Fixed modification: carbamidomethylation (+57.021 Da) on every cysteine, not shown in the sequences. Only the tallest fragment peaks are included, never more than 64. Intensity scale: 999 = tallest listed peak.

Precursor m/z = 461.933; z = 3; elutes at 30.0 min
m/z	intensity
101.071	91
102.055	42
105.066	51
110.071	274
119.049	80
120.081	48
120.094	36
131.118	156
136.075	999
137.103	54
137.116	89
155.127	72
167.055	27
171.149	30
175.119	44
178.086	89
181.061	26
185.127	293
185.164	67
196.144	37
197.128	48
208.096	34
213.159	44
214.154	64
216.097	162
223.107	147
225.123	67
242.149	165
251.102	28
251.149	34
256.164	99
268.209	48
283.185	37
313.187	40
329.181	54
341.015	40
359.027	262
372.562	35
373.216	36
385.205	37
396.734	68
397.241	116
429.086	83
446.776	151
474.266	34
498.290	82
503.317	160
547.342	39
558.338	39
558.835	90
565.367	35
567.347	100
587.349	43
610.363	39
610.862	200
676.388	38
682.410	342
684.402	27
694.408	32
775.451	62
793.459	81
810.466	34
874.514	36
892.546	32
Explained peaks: 101.071 [imm Q], 102.055 [imm E], 136.075 [imm Y], 185.127 [y1], 185.164 [int. LV-CO], 213.159 [int. LV], 214.154 [int. QL-CO], 216.097 [int. SQ], 223.107 [a2], 242.149 [int. QL], 251.102 [b2], 283.185 [y4(2+)], 329.181 [int. SQL], 397.241 [y6(2+)], 446.776 [y7(2+)], 503.317 [y8(2+)], 558.338 [y9-H2O(2+)], 558.835 [y9-NH3(2+)], 565.367 [y4], 567.347 [y9(2+)], 610.862 [y10(2+)], 694.408 [y5], 892.546 [y7]
Candidates:
* YSQLVVETIR(+10.01)R(+10.01) (99%)
PTMs: a heavy SILAC label on R10 and a heavy SILAC label on R11 | Chemical formula: C48[13C]12H102N10[15N]8O18 | Calculated monoisotopic mass: 1382.7785 Da | Explained intensity: 52% | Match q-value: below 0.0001 | Organism: Homo sapiens | Observed mass: 1382.777 Da

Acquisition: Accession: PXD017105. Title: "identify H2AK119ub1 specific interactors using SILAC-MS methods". The sample originates from Homo sapiens. Recorded for this sample: strain: HEK293T; material: nuclear extract pull-down; extract: mononucleosome pull-down, in-gel digest; bait: H2AK119ub1 mononucleosome and unmodified H2A mononucleosome mixed. Digestion was done with trypsin. Spectra were acquired by HCD fragmentation; the instrument was Q Exactive.